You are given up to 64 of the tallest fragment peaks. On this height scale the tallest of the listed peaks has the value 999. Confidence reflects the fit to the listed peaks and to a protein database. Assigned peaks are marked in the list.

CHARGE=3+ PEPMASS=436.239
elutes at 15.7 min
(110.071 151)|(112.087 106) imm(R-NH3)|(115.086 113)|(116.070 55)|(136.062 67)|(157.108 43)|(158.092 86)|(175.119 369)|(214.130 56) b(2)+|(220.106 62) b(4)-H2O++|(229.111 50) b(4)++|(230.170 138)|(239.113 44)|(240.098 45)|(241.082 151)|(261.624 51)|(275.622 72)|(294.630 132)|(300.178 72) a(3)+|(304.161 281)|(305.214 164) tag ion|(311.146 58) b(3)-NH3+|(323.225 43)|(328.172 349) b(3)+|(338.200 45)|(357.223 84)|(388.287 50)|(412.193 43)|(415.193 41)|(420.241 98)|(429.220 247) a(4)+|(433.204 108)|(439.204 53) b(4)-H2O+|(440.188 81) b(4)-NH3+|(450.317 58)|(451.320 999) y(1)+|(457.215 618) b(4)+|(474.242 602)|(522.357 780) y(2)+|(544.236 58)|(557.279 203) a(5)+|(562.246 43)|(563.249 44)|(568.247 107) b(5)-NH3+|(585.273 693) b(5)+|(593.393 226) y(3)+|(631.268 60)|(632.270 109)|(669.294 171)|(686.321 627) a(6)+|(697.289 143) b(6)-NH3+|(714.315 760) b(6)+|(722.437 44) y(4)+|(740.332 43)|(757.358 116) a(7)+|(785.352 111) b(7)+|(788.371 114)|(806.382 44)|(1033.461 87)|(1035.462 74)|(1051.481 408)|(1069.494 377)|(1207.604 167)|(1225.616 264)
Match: RGNEQEAAK(tmtpro) (prob. 99%)
Formula: C47[13C]7H92N16[15N]2O19
Calculated mass: 1305.6962 Da
Share of listed intensity explained: 57%
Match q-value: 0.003
Protein: Thyroid hormone receptor-associated protein 3 (Thrap3, Q569Z6)
Protein positions: 657-665
Residues whose order the peaks leave open: R1-G2

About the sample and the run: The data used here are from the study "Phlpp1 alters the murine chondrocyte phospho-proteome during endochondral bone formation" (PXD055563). The sample originates from Mus musculus. The enzyme used for digestion was trypsin. Run on Orbitrap Fusion Lumos.